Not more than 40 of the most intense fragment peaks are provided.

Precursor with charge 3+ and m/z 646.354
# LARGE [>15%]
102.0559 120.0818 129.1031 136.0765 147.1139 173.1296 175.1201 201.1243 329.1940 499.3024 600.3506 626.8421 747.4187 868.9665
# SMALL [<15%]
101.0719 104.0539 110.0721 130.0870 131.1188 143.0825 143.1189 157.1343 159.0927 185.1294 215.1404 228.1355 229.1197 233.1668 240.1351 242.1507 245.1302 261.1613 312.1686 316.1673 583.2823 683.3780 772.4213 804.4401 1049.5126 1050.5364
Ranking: {"FLSQPFAVAEVFTGIPGR at M+1": "90%"}
PTMs: none; Intensity explained: 44%; Measured neutral mass: 1936.040 Da (M+1 peak)
Peak labels: immonium F at 120.0818, y1 at 175.1201, y5 at 499.3024, y7 at 747.4187, immonium E at 102.0559, y6 at 600.3506, y3 at 329.1940, a2 at 233.1668, int AVA at 242.1507, immonium Q at 101.0719, y3-NH3 at 312.1686, b2 at 261.1613, int PFA at 316.1673

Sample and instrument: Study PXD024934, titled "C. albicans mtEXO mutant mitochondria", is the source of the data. The sample was obtained from Candida albicans. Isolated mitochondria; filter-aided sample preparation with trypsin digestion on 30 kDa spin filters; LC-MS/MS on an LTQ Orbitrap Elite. Conditions of this sample: material: isolated mitochondria; extract: FASP trypsin digest. Cleavage enzyme: trypsin. Instrument: LTQ Orbitrap Elite; fragmentation: HCD.